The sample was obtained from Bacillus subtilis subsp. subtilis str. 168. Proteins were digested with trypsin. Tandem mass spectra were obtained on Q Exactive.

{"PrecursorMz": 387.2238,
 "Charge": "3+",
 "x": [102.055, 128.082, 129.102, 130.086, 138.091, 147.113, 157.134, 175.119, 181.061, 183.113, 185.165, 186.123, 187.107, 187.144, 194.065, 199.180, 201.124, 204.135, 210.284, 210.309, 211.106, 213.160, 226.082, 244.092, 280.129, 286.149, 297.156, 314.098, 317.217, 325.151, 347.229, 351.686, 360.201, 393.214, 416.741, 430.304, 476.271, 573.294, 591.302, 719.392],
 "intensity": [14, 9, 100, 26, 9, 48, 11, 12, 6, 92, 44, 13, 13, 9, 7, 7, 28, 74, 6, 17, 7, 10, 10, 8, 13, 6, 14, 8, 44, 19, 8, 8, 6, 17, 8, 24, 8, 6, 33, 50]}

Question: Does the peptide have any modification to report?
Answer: None.

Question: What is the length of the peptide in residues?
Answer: Residue count: 10.

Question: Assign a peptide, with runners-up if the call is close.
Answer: EVVIKDESIK
Match confidence: confident

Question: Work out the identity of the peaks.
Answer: y1 (147.113); y3 (347.229); y4 (476.271); y5 (591.302); y6 (719.392); y6++ (360.201); y7++ (416.741); y1-H2O (129.102); y1-NH3 (130.086); y5-H2O (573.294); y6-NH3++ (351.686); b2-H2O (211.106); a1 (102.055); a2 (201.124)

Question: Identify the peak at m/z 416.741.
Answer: m/z 416.741, ion y7++, the last 7 residues (IKDESIK), charge 2+.

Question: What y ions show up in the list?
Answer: y1, y3, y4, y5, y6 and y7.

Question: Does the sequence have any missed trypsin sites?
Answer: 1 (after K5).